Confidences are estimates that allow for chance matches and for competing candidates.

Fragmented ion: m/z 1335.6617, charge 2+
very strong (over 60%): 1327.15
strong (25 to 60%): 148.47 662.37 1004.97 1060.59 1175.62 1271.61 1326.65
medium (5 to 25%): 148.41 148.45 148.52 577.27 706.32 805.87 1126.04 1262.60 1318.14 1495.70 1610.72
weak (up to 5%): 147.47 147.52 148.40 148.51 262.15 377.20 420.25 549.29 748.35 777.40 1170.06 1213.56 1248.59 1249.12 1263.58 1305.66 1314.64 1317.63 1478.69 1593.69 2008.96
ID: GYRAEEAYRNLGDDGLIDLESSVK
Estimated confidence: very likely, 90%
Close rivals: none found
Mass error: +5.8 ppm
Intensity explained: 74%
From protein: DNA-directed RNA polymerase subunit beta (rpoB1, Q6LXI9)
Residues: 267-290
Organism: Methanococcus maripaludis
Stretches of unproven order: G1-R3, A4-E5, A7-D13, G15-I17, S21-V23
Annotation: y4 at 420.25, y5 +E at 549.29, y6 +L at 662.37, y7 +D at 777.40, y10 +GLI at 1060.59, y11 +D at 1175.62, b3 +GYR at 377.20, b5 +AE at 577.27, b6 +E at 706.32, b13 at 1495.70, b13++ at 748.35, b14 +D at 1610.72, b14++ at 805.87, b18 at 2008.96, b18++ at 1004.97, b20++ +LE at 1126.04, b23++ +SSV at 1262.60, b14-NH3 at 1593.69, prec-H2O++ at 1326.65, prec-NH3++ at 1327.15

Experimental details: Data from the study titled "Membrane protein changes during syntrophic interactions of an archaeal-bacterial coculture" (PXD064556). The study's record names Nitratidesulfovibrio vulgaris str. Hildenborough and Methanococcus maripaludis S2. Conditions of this sample: treatment: monoculture; material: whole cells; medium: CCMA medium, anaerobic, 37 °C; time: stationary phase. Cleaved with trypsin. MS2 spectra: HCD, acquired on Orbitrap Exploris 480.